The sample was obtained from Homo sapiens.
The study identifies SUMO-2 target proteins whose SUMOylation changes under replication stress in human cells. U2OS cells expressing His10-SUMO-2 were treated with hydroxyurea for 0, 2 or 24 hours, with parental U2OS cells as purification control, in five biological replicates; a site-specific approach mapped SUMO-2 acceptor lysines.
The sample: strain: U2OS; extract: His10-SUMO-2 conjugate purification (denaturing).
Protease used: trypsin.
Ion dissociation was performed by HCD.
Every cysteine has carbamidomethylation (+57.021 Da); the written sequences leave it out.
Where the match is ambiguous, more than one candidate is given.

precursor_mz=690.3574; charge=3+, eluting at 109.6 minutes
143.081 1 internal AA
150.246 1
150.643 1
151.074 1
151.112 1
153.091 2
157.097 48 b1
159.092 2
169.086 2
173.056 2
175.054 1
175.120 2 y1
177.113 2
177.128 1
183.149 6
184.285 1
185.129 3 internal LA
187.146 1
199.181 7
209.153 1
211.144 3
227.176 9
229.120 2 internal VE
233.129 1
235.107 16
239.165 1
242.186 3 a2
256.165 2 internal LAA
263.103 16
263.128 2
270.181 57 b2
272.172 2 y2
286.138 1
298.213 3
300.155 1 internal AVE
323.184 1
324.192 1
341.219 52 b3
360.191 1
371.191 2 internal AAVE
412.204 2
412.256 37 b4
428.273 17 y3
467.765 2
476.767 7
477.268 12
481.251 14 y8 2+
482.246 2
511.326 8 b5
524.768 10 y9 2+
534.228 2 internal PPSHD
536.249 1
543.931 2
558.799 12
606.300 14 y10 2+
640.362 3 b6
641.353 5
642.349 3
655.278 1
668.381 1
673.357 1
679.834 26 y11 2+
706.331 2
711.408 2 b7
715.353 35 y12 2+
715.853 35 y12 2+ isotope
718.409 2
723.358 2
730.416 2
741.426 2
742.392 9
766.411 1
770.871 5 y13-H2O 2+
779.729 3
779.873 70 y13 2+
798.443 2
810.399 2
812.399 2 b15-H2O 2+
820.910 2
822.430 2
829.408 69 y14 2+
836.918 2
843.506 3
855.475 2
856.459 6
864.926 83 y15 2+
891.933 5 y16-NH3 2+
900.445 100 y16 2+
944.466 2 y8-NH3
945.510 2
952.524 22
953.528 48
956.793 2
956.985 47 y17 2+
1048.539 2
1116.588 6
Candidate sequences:
1. [Carbamyl]-LLAAVEAFYSPPSHDRPR	near certain, 99%
Modified residues: carbamylation on the N-terminus; Molecular formula: C93H141N27O27; Source protein: Calcium homeostasis endoplasmic reticulum protein (CHERP, Q8IWX8); Location: 686-703; Measured neutral mass: 2068.050 Da